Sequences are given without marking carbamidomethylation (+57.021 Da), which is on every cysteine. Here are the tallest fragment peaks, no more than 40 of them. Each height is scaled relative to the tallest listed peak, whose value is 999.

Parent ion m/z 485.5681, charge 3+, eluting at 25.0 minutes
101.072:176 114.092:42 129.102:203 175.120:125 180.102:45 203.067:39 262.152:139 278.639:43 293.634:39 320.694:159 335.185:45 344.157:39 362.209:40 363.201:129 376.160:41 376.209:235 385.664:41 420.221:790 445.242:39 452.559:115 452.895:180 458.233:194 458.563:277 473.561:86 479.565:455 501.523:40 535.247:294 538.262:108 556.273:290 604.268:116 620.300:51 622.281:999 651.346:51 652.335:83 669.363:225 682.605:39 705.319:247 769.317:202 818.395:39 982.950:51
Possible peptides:
- QSKTQLM(+15.99)SDGTSR (very strong)
Modifications: oxidation on M7
Mass error: -0.4 ppm
Bond coverage: 9 of 12
Protein match: Alcohol dehydrogenase 6 (ADH6, P28332)
Position in protein: 118-130
Organism: Homo sapiens
Interpreted peaks:
101.072 176 a1
114.092 42 n/a
129.102 203 n/a
175.120 125 y1
180.102 45 n/a
203.067 39 int SD
262.152 139 y2
278.639 43 b5-NH3 2+
293.634 39 n/a
320.694 159 n/a
335.185 45 b6-NH3 2+
344.157 39 n/a
362.209 40 n/a
363.201 129 y3
376.160 41 y7-H2O 2+
376.209 235 n/a
385.664 41 n/a
420.221 790 y4
445.242 39 b4
452.559 115 n/a
452.895 180 n/a
458.233 194 n/a
458.563 277 n/a
473.561 86 n/a
479.565 455 precursor-H2O 3+
501.523 40 n/a
535.247 294 y5
538.262 108 n/a
556.273 290 b5-NH3
604.268 116 y6-H2O
620.300 51 y11 2+
622.281 999 y6
651.346 51 n/a
652.335 83 n/a
669.363 225 b6-NH3
682.605 39 n/a
705.319 247 y7-CH4SO
769.317 202 y7
818.395 39 n/a
982.950 51 n/a

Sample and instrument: In terms of species, the sample is from Homo sapiens. The sample: method: Q Exactive, LC-MS/MS. Enzyme used for proteolysis: trypsin. Fragmentation | HCD.